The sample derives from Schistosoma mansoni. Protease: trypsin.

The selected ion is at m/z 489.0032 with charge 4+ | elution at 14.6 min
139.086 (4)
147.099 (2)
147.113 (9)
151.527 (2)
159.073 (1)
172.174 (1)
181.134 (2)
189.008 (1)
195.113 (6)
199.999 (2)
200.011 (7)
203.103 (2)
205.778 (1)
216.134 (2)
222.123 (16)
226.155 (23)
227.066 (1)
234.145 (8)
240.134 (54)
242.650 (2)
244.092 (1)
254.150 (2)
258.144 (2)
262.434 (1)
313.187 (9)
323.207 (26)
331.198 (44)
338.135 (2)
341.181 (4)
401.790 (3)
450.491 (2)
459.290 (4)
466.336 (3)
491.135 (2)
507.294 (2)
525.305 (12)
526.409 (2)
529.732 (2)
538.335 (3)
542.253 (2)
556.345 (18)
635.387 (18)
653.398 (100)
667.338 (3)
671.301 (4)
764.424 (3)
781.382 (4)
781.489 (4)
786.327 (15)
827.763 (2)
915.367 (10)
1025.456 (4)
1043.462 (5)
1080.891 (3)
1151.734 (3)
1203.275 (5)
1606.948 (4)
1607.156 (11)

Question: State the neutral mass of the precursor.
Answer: 1951.984 Da; that is (m/z − 1.00728) times 4.

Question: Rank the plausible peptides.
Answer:
1. EKPKDSNEDEKPPKPSK: 99%

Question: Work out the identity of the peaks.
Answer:
653.398 y6
240.134 b2-18
331.198 y3
323.207 int. KPP
226.155 int. KP
556.345 y5
635.387 y6-18
313.187 y3-18
147.113 y1
234.145 y2
195.113 int. PP
1043.462 b9
781.489 y7
1025.456 b9-18
671.301 int. PKDSNE
459.290 y4
341.181 int. PKD
781.382 b7-18
538.335 y5-18
667.338 b6-18
216.134 y2-18
258.144 b2
542.253 int. PKDSN
507.294 int. PPKPS
244.092 int. NE